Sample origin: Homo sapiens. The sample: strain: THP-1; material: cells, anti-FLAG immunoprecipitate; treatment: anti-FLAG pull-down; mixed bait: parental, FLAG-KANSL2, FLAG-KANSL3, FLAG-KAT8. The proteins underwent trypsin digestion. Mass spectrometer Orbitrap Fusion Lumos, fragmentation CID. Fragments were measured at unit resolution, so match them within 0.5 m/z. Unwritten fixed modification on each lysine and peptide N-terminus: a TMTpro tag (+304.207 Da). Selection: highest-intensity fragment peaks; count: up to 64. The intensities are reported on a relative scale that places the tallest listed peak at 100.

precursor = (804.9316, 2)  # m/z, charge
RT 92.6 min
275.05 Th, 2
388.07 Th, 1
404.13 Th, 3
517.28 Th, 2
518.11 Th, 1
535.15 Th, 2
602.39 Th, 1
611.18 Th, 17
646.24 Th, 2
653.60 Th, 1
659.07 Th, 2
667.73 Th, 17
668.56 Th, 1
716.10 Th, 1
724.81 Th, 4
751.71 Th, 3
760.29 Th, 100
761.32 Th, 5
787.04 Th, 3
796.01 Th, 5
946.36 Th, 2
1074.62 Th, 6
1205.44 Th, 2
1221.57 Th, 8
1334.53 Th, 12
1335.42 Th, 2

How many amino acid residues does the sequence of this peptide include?
It contains 12 residues.

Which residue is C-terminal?
A, alanine.

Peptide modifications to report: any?
None.

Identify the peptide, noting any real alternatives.
VLEGNEQFINAA
Confidence in the match: confident

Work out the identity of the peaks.
y3 275.05, y4 388.07, y5 535.15, y11 1205.44, b1 404.13, b6 946.36, b7 1074.62, b8 1221.57, b9 1334.53, prec-H2O²⁺ 796.01, b9 13C 1335.42

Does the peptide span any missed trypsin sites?
None.

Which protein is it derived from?
Serine protease 1 (PRSS1, P07477), residues 80 to 91 (not unique: other genes encoding it, 4).

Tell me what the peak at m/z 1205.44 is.
For m/z 1205.44, the assignment is y11: the last 11 residues (LEGNEQFINAA), charge 1+.

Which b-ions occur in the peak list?
b1, b6, b7, b8 and b9.